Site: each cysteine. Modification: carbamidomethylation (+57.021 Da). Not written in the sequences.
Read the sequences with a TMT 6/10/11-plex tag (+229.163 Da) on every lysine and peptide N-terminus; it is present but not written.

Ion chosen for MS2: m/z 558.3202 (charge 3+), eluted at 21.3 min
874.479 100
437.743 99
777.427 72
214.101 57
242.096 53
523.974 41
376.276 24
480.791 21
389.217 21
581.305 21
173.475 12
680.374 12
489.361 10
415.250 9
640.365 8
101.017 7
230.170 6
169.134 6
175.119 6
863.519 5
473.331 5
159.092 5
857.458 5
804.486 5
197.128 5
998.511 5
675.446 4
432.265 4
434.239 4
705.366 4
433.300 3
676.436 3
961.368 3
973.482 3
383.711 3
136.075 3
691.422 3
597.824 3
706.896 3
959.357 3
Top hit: NAPQTQEWLK
Estimated confidence: very likely, 90%
Lower-ranked matches: none found
PTMs: only the fixed ones
Formula: C70[13C]8H123N17[15N]2O21
Calculated mass: 1671.9350 Da
Share of listed intensity explained: 11%
Protein's organism: Chlamydomonas reinhardtii
Observed mass: 1671.939 Da
Peaks accounted for:
376.276  y_1
489.361  y_2
675.446  y_3
804.486  y_4
415.250  b_2
640.365  b_4
998.511  b_7
159.092  W immonium
230.170  whole tag

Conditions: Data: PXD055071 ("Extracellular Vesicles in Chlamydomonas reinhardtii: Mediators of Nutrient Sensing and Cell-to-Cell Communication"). The sample was obtained from Chlamydomonas reinhardtii. The sample: material: extracellular vesicles from culture medium. The protease used was trypsin. Fragmentation: HCD; instrument: Orbitrap Fusion.